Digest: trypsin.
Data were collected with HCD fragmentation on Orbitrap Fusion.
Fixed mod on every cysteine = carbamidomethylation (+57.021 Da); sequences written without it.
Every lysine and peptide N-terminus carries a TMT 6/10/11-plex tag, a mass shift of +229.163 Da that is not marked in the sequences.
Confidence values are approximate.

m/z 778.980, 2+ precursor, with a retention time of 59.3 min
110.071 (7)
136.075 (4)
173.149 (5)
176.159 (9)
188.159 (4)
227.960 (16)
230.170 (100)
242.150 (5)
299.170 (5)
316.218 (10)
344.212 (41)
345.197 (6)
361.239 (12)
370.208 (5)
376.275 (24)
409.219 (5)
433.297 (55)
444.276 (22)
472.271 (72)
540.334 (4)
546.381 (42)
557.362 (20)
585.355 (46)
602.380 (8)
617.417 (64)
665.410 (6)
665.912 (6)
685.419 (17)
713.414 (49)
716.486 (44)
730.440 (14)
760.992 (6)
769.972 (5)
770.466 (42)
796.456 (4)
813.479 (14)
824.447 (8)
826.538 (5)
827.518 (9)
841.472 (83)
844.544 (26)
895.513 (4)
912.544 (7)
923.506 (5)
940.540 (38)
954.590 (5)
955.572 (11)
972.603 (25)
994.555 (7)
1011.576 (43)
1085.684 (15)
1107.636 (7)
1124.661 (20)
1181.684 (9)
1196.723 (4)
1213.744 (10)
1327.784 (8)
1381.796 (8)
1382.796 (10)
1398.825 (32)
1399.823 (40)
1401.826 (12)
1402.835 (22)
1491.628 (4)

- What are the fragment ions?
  {"y1 +K": 376.275, "y2 +G": 433.297, "y3 +L": 546.381, "y4 +A": 617.417, "y5 +V": 716.486, "y6 +Q": 844.544, "y7 +Q": 972.603, "y8 +L": 1085.684, "y9 +Q": 1213.744, "b1 +N": 344.212, "b2 +Q": 472.271, "b3 +L": 585.355, "b4 +Q": 713.414, "b5 +Q": 841.472, "b6 +V": 940.540, "b7 +A": 1011.576, "b8 +L": 1124.661, "b9 +G": 1181.684, "y6-NH3": 827.518, "y7-NH3": 955.572, "y9-NH3": 1196.723, "b5-NH3": 824.447, "b6-NH3": 923.506, "b7-NH3": 994.555, "b8-NH3": 1107.636, "a1": 316.218, "a2": 444.276, "a3": 557.362, "a4": 685.419, "a5": 813.479, "a6": 912.544, "parent-H2O^2+": 769.972, "parent-NH3^2+": 770.466, "int. QL": 242.150, "int. QVA": 299.170, "int. QLQ": 370.208, "tag ion": 230.170}

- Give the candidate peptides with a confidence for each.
  * NQLQQVALGK (99%)

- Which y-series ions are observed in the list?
  y1, y2, y3, y4, y5, y6, y7, y8 and y9.

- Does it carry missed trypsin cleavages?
  Zero.